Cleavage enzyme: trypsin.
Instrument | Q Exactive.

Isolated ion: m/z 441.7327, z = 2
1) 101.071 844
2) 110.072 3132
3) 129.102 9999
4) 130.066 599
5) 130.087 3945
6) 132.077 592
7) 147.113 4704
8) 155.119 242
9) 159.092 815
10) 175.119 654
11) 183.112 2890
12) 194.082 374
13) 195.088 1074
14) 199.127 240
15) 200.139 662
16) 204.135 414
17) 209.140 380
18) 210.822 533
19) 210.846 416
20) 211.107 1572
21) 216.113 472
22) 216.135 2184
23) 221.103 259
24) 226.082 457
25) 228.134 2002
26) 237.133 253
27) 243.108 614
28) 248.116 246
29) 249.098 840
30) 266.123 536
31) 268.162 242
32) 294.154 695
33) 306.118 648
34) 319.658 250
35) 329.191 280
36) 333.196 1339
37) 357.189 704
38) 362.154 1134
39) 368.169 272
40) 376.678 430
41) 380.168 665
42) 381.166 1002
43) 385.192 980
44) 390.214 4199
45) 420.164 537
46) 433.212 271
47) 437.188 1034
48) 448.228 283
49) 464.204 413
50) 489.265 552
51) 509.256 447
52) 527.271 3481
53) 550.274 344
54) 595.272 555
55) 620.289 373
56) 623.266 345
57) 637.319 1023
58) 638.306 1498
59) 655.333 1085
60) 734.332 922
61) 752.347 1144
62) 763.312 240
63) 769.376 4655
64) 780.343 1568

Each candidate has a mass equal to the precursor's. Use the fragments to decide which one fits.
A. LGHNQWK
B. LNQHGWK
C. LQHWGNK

B, LNQHGWK.

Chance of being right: 0.99
Marked peaks: 129.10 -> y(1)-18, 147.11 -> y(1), 769.38 -> y(6), 390.21 -> y(3), 130.09 -> y(1)-17, 527.27 -> y(4), 110.07 -> immonium H, 228.13 -> b(2), 211.11 -> b(2)-17, 638.31 -> y(5)-17, 333.20 -> y(2), 752.35 -> y(6)-17, 655.33 -> y(5), 195.09 -> internal-HG, 437.19 -> internal-NQHG, 381.17 -> internal-HGW, 385.19 -> y(6)(2+), 101.07 -> immonium Q, 159.09 -> immonium W, 380.17 -> internal-NQH, 200.14 -> a(2), 243.11 -> internal-NQ, 266.12 -> internal-QH, 376.68 -> y(6)-17(2+), 550.27 -> b(5), 319.66 -> y(5)-17(2+)